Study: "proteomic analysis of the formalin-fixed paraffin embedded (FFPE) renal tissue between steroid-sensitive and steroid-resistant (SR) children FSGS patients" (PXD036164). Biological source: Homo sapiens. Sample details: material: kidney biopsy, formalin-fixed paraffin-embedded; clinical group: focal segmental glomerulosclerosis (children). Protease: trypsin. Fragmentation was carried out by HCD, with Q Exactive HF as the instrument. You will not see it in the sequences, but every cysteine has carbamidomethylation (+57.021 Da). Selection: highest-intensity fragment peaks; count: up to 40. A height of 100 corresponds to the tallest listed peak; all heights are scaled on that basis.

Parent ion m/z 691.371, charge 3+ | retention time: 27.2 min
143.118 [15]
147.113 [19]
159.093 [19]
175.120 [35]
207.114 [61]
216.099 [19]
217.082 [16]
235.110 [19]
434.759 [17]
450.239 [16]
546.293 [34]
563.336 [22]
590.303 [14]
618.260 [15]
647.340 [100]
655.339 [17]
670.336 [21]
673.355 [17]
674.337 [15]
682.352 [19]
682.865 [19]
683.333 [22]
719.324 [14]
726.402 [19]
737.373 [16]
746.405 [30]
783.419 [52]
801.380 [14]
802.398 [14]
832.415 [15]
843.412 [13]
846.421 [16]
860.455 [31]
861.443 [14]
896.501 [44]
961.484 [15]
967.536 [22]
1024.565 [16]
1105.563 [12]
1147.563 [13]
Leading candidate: AGIAHLYGIAGSTNVTGDQVK (almost certain)
Formula: C90H146N26O30
Explained intensity: 52%
Bond coverage: 13 of 20
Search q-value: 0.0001
Precursor neutral mass: 2071.091 Da
Annotated peaks:
147.113: y1
216.099: int TN
450.239: b5
546.293: y5
563.336: b6
647.340: y6
655.339: b14-NH3++
726.402: b7
746.405: y7
783.419: b8
843.412: y8-NH3
860.455: y8
896.501: b9
961.484: y9
967.536: b10
1024.565: b11
1105.563: y11